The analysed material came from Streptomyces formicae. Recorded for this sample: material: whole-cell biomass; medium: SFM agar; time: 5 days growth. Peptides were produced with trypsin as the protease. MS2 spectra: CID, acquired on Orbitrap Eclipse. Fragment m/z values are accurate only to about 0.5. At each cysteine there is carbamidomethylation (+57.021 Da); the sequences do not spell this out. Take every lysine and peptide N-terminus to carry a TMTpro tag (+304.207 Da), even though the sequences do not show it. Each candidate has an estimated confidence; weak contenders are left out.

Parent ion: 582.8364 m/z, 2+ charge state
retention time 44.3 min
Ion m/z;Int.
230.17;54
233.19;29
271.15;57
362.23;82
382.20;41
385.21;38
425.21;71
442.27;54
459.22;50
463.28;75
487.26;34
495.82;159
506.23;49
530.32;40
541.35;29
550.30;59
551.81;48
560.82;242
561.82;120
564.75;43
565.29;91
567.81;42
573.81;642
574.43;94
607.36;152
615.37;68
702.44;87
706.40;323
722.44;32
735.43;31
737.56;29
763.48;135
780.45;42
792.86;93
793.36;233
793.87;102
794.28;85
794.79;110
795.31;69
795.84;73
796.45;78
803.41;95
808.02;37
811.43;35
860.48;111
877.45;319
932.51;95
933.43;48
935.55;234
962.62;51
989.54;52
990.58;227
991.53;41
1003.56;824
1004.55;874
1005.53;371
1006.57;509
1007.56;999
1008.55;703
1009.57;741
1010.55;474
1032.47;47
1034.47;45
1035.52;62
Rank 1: GTSGVGNLR
Estimated confidence: very high, 99%
Alternative assignments: none in contention
Elemental formula: C42[13C]7H86N14[15N]2O16
Calculated mass: 1163.6583 Da
Intensity explained: 25%
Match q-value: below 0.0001
Protein: D-alanyl-D-alanine carboxypeptidase (KY5_2683c, A0A291Q7J8)
Protein positions: 67-75
Species: Streptomyces formicae
Precursor neutral mass: 1163.658 Da
Residues the ladder does not order: none
Fragment matches:
| m/z | ion |
|---|---|
| 459.22 | y(4) |
| 230.17 | y(4)(2+) |
| 615.37 | y(6) |
| 702.44 | y(7) |
| 803.41 | y(8) |
| 362.23 | b(1) |
| 463.28 | b(2) |
| 550.30 | b(3) |
| 607.36 | b(4) |
| 706.40 | b(5) |
| 763.48 | b(6) |
| 877.45 | b(7) |
| 990.58 | b(8) |
| 271.15 | y(2)-17 |
| 385.21 | y(3)-17 |
| 442.27 | y(4)-17 |
| 541.35 | y(5)-17 |
| 860.48 | b(7)-17 |
| 735.43 | a(6) |
| 962.62 | a(8) |
| 573.81 | p-18(2+) |
| 991.53 | b(8) iso1 |